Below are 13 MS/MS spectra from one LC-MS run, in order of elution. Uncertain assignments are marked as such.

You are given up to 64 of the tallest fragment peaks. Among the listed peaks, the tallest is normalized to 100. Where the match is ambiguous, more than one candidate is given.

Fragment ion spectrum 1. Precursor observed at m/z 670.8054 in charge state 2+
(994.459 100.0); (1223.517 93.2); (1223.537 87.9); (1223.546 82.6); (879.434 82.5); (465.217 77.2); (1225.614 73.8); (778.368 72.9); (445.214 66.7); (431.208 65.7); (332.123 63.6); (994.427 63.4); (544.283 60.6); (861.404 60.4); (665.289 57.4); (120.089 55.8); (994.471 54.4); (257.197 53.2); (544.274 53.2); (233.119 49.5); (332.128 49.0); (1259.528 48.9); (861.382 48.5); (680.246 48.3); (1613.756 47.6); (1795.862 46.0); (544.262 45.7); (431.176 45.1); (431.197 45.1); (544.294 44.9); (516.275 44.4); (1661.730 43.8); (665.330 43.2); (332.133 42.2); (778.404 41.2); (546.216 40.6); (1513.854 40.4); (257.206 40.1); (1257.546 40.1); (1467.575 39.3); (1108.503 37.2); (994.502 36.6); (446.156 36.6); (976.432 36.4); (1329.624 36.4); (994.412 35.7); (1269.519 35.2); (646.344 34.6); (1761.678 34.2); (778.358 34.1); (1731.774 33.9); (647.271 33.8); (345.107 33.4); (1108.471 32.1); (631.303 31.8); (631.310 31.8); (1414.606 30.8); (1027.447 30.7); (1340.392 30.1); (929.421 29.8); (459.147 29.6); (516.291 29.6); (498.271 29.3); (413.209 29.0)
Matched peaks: 994.459 (b9), 1223.517 (b11), 879.434 (b8), 445.214 (b4), 544.283 (b5), 332.128 (int PSM(ox)), 431.197 (int PSM(ox)V), 1108.503 (b10), 446.156 (int TDND), 345.107 (int DND), 631.310 (b6), 516.291 (a5)
Assignment: IPSM(ox)VSFTDNDV
Match probability: 98%

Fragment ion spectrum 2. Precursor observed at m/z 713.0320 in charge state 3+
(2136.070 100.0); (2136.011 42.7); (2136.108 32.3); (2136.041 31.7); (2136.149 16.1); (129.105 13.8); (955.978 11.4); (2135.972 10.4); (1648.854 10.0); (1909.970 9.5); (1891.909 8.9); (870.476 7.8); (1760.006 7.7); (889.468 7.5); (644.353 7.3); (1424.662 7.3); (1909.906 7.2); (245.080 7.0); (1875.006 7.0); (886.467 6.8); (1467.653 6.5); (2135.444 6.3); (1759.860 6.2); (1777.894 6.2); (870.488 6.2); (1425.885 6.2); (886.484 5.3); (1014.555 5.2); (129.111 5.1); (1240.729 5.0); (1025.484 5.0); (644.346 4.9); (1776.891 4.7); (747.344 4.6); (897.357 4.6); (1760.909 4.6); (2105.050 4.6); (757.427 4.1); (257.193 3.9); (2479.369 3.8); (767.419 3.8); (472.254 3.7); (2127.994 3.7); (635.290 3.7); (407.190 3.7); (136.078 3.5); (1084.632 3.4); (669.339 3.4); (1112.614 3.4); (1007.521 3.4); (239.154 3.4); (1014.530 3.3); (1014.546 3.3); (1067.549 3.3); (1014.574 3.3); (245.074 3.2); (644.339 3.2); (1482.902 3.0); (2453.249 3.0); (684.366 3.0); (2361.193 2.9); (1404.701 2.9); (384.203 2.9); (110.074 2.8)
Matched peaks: 955.978 (y15++), 1648.854 (y13-H2O), 1760.006 (b14), 1875.006 (b15), 870.488 (b7), 1240.729 (b10), 1025.484 (y8), 757.427 (b12-H2O++), 136.078 (imm Y), 1112.614 (b9), 245.074 (y2-H2O)
Assignment: (ac)-ALPFRKDLEKYKDLDED
Match probability: 90%

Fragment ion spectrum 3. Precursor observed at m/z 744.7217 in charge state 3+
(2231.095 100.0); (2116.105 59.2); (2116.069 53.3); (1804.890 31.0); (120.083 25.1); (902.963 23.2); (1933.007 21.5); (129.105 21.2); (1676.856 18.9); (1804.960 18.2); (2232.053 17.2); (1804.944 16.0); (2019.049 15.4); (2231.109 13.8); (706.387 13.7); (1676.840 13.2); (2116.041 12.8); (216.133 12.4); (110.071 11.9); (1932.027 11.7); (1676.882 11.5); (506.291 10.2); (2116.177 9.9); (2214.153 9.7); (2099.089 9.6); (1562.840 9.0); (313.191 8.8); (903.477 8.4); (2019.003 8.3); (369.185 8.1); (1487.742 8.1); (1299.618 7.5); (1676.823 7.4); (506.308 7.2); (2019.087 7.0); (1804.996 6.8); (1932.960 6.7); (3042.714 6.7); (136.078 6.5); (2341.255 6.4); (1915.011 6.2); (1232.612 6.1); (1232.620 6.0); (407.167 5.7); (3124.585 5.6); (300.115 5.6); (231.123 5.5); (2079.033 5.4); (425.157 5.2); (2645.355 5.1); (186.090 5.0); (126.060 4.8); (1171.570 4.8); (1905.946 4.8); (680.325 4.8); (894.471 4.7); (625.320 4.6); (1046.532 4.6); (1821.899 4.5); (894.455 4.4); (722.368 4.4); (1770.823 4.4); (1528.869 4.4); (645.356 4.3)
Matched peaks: 120.083 (imm F), 902.963 (y15++), 1933.007 (y16), 1804.944 (y15), 1676.882 (y14), 2099.089 (y18-H2O), 1562.840 (y13), 506.308 (y4), 1915.011 (y16-H2O), 1232.620 (y10-NH3), 300.115 (b3), 625.320 (y10++), 1046.532 (y9-NH3), 894.455 (y15-NH3++), 722.368 (y6)
Assignment: DPSKQNSLLWRANTDRAFL
Match probability: 90%

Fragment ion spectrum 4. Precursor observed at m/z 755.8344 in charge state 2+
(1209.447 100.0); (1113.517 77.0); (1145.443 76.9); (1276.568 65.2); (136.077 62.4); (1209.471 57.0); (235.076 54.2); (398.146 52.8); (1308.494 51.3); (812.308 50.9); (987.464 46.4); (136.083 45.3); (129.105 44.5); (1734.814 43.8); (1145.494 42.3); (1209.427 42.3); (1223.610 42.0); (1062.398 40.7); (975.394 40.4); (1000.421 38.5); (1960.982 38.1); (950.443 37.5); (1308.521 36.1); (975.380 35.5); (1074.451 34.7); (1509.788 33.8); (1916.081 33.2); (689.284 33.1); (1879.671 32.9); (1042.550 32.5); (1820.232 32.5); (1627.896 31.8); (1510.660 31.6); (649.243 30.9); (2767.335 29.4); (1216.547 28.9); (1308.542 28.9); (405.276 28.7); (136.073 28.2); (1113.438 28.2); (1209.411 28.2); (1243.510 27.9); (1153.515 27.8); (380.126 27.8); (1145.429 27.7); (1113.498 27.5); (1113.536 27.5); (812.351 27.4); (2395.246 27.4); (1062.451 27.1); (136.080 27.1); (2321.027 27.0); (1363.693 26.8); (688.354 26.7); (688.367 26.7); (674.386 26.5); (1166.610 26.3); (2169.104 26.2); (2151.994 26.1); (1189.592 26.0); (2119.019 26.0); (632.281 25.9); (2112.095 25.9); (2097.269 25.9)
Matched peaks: 1209.447 (b9), 1113.517 (y9), 1145.443 (b9-CH4SO), 1276.568 (y10), 136.077 (imm Y), 235.076 (b2), 950.443 (y8), 1308.521 (b10), 380.126 (b3-H2O), 688.367 (y6)
Assignment: M(ox)SYYFDRDDVAL
Match probability: 99%

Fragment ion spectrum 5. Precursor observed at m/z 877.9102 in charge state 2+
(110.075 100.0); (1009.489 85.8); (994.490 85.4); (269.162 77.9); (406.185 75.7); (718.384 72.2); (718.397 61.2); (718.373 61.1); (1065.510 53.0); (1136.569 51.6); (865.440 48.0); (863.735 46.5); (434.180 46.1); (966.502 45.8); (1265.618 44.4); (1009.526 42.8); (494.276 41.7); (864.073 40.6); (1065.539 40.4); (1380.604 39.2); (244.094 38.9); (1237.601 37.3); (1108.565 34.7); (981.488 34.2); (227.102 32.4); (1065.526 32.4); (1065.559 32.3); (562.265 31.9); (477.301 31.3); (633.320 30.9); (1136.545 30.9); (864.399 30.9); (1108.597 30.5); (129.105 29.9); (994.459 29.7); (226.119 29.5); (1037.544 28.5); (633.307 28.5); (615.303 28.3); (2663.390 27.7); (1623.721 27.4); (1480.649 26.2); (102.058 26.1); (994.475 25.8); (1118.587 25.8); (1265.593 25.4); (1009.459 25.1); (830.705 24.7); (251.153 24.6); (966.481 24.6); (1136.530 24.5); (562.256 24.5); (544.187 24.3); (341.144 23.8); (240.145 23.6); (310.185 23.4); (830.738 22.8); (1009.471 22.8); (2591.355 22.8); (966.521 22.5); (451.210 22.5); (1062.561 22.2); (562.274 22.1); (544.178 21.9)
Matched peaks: 994.490 (b8), 718.384 (b6), 1136.569 (b10), 865.440 (b7), 966.502 (a8), 1265.618 (b11), 1065.539 (b9), 633.307 (b11++), 1623.721 (b14), 310.185 (b3-NH3)
Assignment: VRAIYDFEAAEDNEL
Match probability: 99%

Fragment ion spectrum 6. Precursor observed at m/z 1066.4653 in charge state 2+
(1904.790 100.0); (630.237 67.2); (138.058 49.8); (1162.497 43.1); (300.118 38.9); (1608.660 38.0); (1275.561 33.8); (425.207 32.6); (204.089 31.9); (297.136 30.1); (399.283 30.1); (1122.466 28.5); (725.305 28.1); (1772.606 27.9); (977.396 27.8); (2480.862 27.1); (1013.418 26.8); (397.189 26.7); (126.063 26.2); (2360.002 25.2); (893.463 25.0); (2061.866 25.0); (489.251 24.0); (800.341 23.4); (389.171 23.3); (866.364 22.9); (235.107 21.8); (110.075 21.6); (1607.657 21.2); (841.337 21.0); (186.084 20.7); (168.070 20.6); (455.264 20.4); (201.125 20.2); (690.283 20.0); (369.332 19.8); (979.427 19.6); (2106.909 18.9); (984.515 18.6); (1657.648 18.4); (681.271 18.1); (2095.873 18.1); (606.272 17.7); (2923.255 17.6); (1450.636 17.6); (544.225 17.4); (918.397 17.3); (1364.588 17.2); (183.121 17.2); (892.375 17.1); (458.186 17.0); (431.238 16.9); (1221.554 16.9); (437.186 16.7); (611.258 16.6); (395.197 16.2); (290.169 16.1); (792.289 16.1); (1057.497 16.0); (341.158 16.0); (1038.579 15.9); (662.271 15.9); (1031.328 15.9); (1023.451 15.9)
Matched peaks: 1904.790 (y17), 1275.561 (y11), 725.305 (b7-NH3), 977.396 (y8), 544.225 (y9-H2O++), 918.397 (b17++), 395.197 (b4-NH3)
Assignment: NLPSDSQDLGQHGLEEDFM
Match probability: 90%

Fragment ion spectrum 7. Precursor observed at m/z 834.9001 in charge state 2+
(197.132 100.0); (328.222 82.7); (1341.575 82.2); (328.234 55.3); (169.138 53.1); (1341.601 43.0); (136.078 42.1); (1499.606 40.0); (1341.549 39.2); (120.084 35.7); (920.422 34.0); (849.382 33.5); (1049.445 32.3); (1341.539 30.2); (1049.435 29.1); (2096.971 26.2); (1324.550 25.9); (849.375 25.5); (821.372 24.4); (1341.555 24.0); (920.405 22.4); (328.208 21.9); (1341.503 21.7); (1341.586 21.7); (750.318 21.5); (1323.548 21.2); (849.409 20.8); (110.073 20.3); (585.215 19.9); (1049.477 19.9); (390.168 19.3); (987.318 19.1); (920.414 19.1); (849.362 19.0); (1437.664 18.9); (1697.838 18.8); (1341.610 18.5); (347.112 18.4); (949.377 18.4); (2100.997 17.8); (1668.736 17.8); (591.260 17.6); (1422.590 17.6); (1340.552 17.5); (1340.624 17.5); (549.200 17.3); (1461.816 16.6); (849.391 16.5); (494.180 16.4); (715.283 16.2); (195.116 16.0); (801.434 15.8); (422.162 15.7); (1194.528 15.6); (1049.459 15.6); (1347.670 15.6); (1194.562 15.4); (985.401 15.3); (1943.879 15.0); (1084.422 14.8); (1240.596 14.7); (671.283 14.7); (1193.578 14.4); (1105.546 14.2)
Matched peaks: 328.222 (y3), 1341.575 (b11), 136.078 (imm Y), 920.422 (b8), 1324.550 (b11-NH3), 750.318 (b6), 1323.548 (b11-H2O), 1049.477 (b9), 849.391 (b7), 1194.528 (b10-H2O), 671.283 (b11++)
Assignment: KQCDQFVAEYEPVL
Match probability: 90%

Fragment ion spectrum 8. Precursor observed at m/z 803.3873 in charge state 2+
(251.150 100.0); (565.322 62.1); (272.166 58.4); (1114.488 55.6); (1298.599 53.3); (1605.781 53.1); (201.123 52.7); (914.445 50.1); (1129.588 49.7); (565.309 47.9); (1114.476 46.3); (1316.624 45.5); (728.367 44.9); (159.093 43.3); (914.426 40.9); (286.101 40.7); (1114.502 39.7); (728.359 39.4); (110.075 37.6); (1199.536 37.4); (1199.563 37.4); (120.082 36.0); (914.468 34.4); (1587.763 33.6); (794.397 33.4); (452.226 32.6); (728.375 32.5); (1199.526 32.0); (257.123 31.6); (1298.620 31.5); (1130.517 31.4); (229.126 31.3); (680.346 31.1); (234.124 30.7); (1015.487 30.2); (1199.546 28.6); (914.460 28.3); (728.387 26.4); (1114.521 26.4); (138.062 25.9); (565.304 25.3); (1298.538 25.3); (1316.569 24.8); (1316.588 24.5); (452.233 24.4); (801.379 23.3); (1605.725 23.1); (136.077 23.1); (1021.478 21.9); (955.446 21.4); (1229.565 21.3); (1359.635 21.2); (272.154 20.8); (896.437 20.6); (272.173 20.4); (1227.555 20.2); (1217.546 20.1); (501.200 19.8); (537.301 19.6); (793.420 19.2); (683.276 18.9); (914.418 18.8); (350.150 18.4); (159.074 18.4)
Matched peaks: 251.150 (b2), 1605.781 (precursor), 914.445 (b7), 565.309 (b5), 1316.624 (b11), 159.093 (imm W), 794.397 (precursor-H2O++), 452.226 (b4), 728.375 (b6), 1298.620 (b11-H2O), 1130.517 (b9), 1015.487 (b8), 1199.546 (b10-H2O), 136.077 (imm Y), 896.437 (b7-H2O), 1217.546 (b10), 159.074 (y2-H2O)
Assignment: IHSNIYWTDSVLGT
Match probability: 90%

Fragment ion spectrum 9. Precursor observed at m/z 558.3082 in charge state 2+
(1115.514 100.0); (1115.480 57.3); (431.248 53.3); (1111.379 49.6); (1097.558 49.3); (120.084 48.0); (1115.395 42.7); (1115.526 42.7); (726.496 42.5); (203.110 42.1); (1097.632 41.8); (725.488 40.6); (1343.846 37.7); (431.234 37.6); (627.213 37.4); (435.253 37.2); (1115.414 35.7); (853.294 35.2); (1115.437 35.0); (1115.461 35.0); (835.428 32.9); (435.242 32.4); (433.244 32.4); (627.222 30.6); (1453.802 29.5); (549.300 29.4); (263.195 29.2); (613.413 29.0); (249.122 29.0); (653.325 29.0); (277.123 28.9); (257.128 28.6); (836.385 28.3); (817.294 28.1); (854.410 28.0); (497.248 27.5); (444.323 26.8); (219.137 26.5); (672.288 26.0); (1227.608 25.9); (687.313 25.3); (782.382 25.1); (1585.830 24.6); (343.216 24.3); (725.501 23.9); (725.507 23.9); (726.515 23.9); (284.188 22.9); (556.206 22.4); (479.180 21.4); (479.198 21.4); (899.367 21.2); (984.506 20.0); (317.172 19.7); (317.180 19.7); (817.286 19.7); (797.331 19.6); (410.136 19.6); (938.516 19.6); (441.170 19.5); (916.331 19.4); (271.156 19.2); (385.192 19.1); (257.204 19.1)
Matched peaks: 549.300 (precursor-H2O++), 854.410 (b7-NH3), 444.323 (y4), 672.288 (b5), 782.382 (b6-H2O), 556.206 (b4-NH3), 984.506 (b8)
Assignment: QEWEVKALL
Match probability: 75%

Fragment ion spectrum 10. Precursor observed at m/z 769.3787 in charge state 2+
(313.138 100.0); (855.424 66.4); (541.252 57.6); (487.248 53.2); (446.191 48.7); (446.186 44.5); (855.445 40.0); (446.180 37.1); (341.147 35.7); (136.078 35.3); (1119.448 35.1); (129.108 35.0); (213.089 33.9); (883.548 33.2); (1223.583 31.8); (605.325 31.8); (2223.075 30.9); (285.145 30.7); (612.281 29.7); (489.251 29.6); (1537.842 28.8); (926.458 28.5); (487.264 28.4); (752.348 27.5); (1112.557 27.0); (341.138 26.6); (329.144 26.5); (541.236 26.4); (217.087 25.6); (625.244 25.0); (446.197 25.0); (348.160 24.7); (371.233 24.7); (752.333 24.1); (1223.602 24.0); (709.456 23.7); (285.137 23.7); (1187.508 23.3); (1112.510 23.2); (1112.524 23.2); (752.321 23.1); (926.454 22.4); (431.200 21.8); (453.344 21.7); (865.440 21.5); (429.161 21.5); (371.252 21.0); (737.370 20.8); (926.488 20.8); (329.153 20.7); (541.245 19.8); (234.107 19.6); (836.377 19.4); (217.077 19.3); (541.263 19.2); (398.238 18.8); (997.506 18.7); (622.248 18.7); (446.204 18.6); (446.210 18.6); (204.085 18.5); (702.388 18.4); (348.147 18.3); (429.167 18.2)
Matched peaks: 446.186 (y4), 136.078 (imm Y), 865.440 (b7), 429.161 (y4-NH3), 234.107 (y2), 836.377 (y7), 702.388 (b6)
Assignment: IIQAEFYLNPDQS
Match probability: 90%

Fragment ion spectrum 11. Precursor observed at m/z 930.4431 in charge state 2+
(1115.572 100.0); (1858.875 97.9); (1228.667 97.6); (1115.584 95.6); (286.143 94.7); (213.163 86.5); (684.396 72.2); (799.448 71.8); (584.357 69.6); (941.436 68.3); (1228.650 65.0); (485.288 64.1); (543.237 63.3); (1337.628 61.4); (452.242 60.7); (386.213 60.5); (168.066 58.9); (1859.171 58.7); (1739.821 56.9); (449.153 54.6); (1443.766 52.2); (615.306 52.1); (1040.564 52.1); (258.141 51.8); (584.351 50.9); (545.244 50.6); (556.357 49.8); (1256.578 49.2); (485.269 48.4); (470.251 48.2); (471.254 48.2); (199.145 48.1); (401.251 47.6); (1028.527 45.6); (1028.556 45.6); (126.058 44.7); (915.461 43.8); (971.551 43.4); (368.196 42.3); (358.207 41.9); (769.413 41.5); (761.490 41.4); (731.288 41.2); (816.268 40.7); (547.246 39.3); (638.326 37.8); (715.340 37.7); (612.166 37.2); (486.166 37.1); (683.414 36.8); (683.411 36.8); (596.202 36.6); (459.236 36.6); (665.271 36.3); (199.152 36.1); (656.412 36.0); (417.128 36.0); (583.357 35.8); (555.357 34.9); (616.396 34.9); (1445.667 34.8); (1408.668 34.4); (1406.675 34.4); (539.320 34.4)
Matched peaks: 1228.667 (y11), 1115.584 (y10), 1443.766 (y13), 1028.556 (y9), 915.461 (y8), 486.166 (b4-H2O), 1406.675 (b12)
Assignment: DDWSQLSIFRASKYSG
Match probability: 90%

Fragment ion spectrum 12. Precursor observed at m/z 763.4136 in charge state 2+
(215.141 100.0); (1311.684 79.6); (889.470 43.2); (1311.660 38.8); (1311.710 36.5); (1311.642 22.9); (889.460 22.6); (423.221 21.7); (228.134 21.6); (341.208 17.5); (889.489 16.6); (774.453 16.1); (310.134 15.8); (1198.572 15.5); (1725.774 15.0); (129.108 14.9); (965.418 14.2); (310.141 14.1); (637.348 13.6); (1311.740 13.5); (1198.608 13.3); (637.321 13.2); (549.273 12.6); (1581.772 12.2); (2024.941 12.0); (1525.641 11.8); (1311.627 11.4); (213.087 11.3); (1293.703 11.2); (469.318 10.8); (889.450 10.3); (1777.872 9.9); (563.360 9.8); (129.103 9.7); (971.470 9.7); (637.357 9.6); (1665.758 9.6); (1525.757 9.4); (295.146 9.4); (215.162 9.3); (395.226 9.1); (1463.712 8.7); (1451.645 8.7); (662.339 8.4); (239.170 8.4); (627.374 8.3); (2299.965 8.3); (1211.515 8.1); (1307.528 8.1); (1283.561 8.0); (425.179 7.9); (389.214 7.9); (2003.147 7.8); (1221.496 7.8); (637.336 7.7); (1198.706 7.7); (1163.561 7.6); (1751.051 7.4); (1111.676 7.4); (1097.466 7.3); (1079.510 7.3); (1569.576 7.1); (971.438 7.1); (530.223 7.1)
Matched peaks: 215.141 (y2), 1311.684 (b13), 889.470 (b9), 423.221 (int PPDI), 228.134 (b3), 774.453 (b8), 310.141 (int DPP), 1198.608 (b12), 1293.703 (b13-H2O), 469.318 (b5), 637.357 (y6), 627.374 (b7)
Assignment: AGVIKSAFDPPDIPV
Match probability: 99%

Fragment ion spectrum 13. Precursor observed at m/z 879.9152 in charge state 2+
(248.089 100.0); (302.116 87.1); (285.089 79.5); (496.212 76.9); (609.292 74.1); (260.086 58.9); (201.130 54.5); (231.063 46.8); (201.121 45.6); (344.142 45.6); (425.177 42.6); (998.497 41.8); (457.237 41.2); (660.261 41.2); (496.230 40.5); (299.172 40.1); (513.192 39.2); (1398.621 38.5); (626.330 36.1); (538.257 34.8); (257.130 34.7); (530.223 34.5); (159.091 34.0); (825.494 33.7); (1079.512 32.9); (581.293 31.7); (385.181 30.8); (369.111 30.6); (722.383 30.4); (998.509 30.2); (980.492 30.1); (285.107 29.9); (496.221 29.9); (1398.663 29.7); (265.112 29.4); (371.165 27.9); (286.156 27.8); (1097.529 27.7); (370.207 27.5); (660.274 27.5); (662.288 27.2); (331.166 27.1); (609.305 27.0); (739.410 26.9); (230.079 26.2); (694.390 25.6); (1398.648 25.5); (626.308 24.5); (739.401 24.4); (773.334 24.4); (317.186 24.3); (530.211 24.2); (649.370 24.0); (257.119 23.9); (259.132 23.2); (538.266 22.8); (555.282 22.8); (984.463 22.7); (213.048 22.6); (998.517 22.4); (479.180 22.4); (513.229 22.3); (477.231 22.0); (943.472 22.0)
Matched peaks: 248.089 (y2), 260.086 (int SGD), 231.063 (y2-NH3), 344.142 (y3-NH3), 998.497 (b11), 299.172 (b3), 626.330 (b7), 530.223 (int WDID), 159.091 (imm W), 722.383 (b8-NH3), 980.492 (b11-H2O), 1398.663 (b14), 370.207 (b4), 662.288 (y5), 609.305 (b7-NH3), 739.410 (b8), 230.079 (y2-H2O), 538.266 (b6-NH3), 555.282 (b6)
Assignment: IQGAANALSGDVWDIDN
Match probability: 99%

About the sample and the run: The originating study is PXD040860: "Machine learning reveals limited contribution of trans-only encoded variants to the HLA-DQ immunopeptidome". Species: Homo sapiens. Conditions of this sample: run type: fraction series; strain: IHW09084; material: HLA-homozygous B lymphoblastoid cells; medium: RPMI with 15% fetal bovine serum and sodium pyruvate; extract: HLA-DQ-bound peptides (SPVL3 antibody affinity eluate); fraction: RP-HPLC fraction 23. The samples were not digested with a protease. The data come from TripleTOF 5600.